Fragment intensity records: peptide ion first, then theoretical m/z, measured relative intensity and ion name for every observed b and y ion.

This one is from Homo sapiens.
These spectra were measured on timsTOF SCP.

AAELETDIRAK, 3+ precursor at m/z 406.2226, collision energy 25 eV
272.124/0.326 [b3]
352.208/0.313 [y6 2+]
374.251/0.304 [y3]
416.730/0.093 [y7 2+]
473.272/0.286 [y8 2+]
487.335/1.000 [y4]
537.793/0.410 [y9 2+]
573.312/0.260 [y10 2+]
602.362/0.427 [y5]
703.410/0.489 [y6]
832.452/0.088 [y7]

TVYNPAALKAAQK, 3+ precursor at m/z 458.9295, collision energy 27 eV
201.123/0.324 [b2]
275.171/0.338 [y2]
346.208/0.410 [y3]
364.187/0.230 [b3]
417.246/1.000 [y4]
449.279/0.885 [y9 2+]
506.301/0.662 [y10 2+]
545.341/0.317 [y5]
587.833/0.317 [y11 2+]
637.367/0.604 [y12 2+]
658.425/0.338 [y6]
729.462/0.511 [y7]
800.499/0.496 [y8]
897.552/0.237 [y9]

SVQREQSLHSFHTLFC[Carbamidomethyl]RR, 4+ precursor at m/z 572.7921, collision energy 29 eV
315.166/0.199 [b3]
319.663/0.184 [y4 2+]
331.220/0.218 [y2]
364.688/0.244 [b6 2+]
376.205/0.237 [y5 2+]
408.204/0.402 [b7 2+]
464.746/0.256 [b8 2+]
471.267/0.384 [b4]
491.251/0.192 [y3]
495.259/0.338 [y7 2+]
533.275/0.666 [b9 2+]
568.793/0.609 [y8 2+]
576.791/0.271 [b10 2+]
600.310/0.139 [b5]
612.309/1.000 [y9 2+]
638.319/0.184 [y4]
650.326/0.218 [b11 2+]
680.838/0.218 [y10 2+]
728.369/0.466 [b6]
737.380/0.071 [y11 2+]
751.403/0.218 [y5]
815.401/0.256 [b7]
852.451/0.271 [y6]
928.485/0.143 [b8]
1223.610/0.158 [y9]

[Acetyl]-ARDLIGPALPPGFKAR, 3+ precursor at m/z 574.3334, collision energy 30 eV
306.179/0.708 [b5 2+]
338.200/0.569 [y6 2+]
383.216/0.371 [b7 2+]
385.183/0.371 [b3]
386.727/1.000 [y7 2+]
475.277/0.517 [b9 2+]
498.267/0.517 [b4]
521.319/0.351 [y4]
555.825/0.391 [y11 2+]
572.330/0.695 [b11 2+]
578.341/0.470 [y5]
611.351/0.364 [b5]
612.367/0.338 [y12 2+]
668.373/0.834 [b6]
675.394/0.907 [y6]
772.446/0.609 [y7]
836.462/0.404 [b8]
949.547/0.185 [b9]

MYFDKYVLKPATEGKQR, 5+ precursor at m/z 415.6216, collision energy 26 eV
244.651/0.541 [y4 2+]
295.111/0.112 [b2]
303.178/0.525 [y2]
359.696/1.000 [y6 2+]
431.272/0.347 [y3]
443.741/0.607 [y8 2+]
488.294/0.296 [y4]
617.337/0.214 [y5]
643.336/0.046 [b10 2+]
718.384/0.316 [y6]
729.378/0.326 [b12 2+]
789.421/0.209 [y7]
886.458/0.316 [b15 2+]
886.474/0.194 [y8]
947.433/0.214 [b7]

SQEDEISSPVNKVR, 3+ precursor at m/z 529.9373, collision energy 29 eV
216.098/0.464 [b2]
274.187/0.302 [y2]
345.140/0.373 [b3]
356.727/0.411 [y6 2+]
400.243/0.273 [y7 2+]
402.282/0.287 [y3]
443.759/0.564 [y8 2+]
460.167/0.426 [b4]
500.301/0.297 [y9 2+]
516.325/0.990 [y4]
564.822/0.450 [y10 2+]
589.210/0.134 [b5]
615.394/0.364 [y5]
622.336/0.416 [y11 2+]
686.857/1.000 [y12 2+]
712.446/0.842 [y6]
750.886/0.134 [y13 2+]
799.478/0.383 [y7]
886.510/0.837 [y8]
999.595/0.115 [y9]
1128.637/0.053 [y10]

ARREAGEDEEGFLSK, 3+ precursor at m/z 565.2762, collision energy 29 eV
234.145/0.604 [y2]
321.178/0.887 [b6 2+]
385.699/0.736 [b7 2+]
443.212/0.547 [b8 2+]
572.255/1.000 [b10 2+]
600.766/0.245 [b11 2+]
674.300/0.425 [b12 2+]
680.361/0.264 [y6]
774.358/0.528 [b14 2+]
809.404/0.396 [y7]

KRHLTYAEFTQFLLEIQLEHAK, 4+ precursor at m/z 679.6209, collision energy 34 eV
355.209/0.561 [y3]
400.232/0.472 [b6 2+]
422.262/0.406 [b3]
435.751/0.681 [b7 2+]
500.272/0.824 [b8 2+]
535.346/0.417 [b4]
573.806/1.000 [b9 2+]
597.336/0.692 [y5]
597.348/0.341 [y10 2+]
624.330/0.769 [b10 2+]
636.394/0.791 [b5]
688.359/0.604 [b11 2+]
725.394/0.517 [y6]
761.894/0.758 [b12 2+]
785.435/0.549 [y13 2+]
799.457/0.505 [b6]
818.436/0.780 [b13 2+]
838.478/0.417 [y7]
870.494/0.461 [b7]
939.499/0.615 [b15 2+]
967.521/0.417 [y8]
996.041/0.549 [b16 2+]
1060.070/0.561 [b17 2+]
1080.605/0.220 [y9]
1193.689/0.956 [y10]

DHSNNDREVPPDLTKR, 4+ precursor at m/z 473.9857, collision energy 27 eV
253.093/0.596 [b2]
259.176/0.933 [y4 2+]
303.214/0.971 [y2]
340.125/0.740 [b3]
365.216/0.683 [y6 2+]
404.262/0.519 [y3]
413.743/1.000 [y7 2+]
484.694/0.539 [b8 2+]
517.346/0.529 [y4]
534.229/0.606 [b9 2+]
568.211/0.500 [b5]
632.373/0.519 [y5]
683.238/0.289 [b6]
720.384/0.875 [y12 2+]
729.425/0.731 [y6]
777.405/0.769 [y13 2+]
826.478/0.106 [y7]

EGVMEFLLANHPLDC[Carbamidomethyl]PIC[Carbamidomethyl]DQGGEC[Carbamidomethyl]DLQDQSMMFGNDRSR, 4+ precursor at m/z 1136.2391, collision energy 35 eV
286.140/0.404 [b3]
417.180/0.246 [b4]
418.252/0.386 [y3]
491.730/0.605 [y8 2+]
546.223/0.447 [b5]
621.303/0.333 [b11 2+]
664.795/0.421 [y11 2+]
693.291/0.491 [b6]
726.371/0.430 [b13 2+]
806.375/0.430 [b7]
863.900/0.562 [b15 2+]
919.459/0.342 [b8]
990.496/0.079 [b9]
1101.952/1.000 [y19 2+]

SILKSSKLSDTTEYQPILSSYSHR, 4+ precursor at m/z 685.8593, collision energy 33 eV
312.178/0.338 [y2]
399.210/0.520 [y3]
425.214/0.474 [y7 2+]
442.302/0.201 [b4]
529.334/0.545 [b5]
530.283/0.416 [y9 2+]
530.306/0.253 [b10 2+]
562.273/0.286 [y4]
616.366/0.234 [b6]
631.354/0.234 [b12 2+]
649.305/1.000 [y5]
695.875/0.422 [b13 2+]
736.337/0.461 [y6]
740.365/0.156 [y12 2+]
744.461/0.364 [b7]
777.406/0.428 [b14 2+]
841.413/0.941 [y14 2+]
841.436/0.559 [b15 2+]
849.421/0.455 [y7]
962.505/0.299 [y8]
1059.558/0.162 [y9]
1187.617/0.266 [y10]

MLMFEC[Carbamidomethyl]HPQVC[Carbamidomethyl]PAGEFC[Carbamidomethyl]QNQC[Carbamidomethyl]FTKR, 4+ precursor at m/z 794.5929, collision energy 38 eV
245.132/0.564 [b2]
303.214/0.596 [y2]
404.262/0.489 [y3]
523.241/0.096 [b4]
541.264/0.617 [y8 2+]
551.330/0.532 [y4]
621.279/0.372 [y9 2+]
694.814/0.862 [y10 2+]
711.361/0.787 [y5]
717.295/0.830 [b11 2+]
787.846/0.713 [y12 2+]
823.364/0.585 [y13 2+]
839.419/0.096 [y6]
871.891/0.479 [y14 2+]
949.373/0.362 [b7]
953.462/0.096 [y7]
1001.440/0.096 [y16 2+]
1081.521/1.000 [y8]
1113.996/0.532 [y18 2+]

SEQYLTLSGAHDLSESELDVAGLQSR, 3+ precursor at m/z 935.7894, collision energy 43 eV
217.082/0.870 [b2]
345.140/0.870 [b3]
365.714/0.667 [y7 2+]
503.294/0.333 [y4]
508.204/1.000 [b4]
560.315/0.493 [y5]
631.352/0.623 [y6]
752.386/0.377 [y14 2+]
845.448/0.333 [y8]
958.532/0.623 [y9]
1050.510/0.884 [b10]
1093.040/0.638 [y21 2+]